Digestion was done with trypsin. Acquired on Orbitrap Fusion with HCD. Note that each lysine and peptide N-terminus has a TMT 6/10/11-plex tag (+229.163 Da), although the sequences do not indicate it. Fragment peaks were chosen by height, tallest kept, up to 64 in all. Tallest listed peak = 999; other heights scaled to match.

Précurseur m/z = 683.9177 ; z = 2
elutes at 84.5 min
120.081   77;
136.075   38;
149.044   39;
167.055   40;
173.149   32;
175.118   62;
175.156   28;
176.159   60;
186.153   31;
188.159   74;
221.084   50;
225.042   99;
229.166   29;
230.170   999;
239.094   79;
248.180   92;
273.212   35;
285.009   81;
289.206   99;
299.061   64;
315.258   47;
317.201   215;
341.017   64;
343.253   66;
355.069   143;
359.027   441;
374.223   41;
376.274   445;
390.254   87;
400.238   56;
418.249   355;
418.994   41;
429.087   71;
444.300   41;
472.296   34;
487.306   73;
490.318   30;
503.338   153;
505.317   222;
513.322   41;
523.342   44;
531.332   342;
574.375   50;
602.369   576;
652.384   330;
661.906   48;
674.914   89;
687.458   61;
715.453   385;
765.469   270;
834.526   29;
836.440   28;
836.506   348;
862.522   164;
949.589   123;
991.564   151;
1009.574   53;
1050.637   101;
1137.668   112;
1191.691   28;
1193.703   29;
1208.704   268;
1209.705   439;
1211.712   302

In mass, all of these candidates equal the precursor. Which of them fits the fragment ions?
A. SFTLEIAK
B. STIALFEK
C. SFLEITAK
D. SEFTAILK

The answer is STIALFEK, option B. Looking at matched b and y ions, we get 4 for A, 14 for B, 4 for C and 4 for D.

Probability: 0.99
Fragment assignments:
Imm-F 120.081
intact tag 230.170
a1 289.206
b1 317.201
y1 376.274
a2 390.254
b2-H2O 400.238
b2 418.249
y2-H2O 487.306
a3 503.338
y2 505.317
b3-H2O 513.322
b3 531.332
a4 574.375
b4 602.369
y3 652.384
precursor-H2O(2+) 674.914
a5 687.458
b5 715.453
y4 765.469
a6 834.526
y5 836.506
b6 862.522
y6 949.589
b7 991.564
y7 1050.637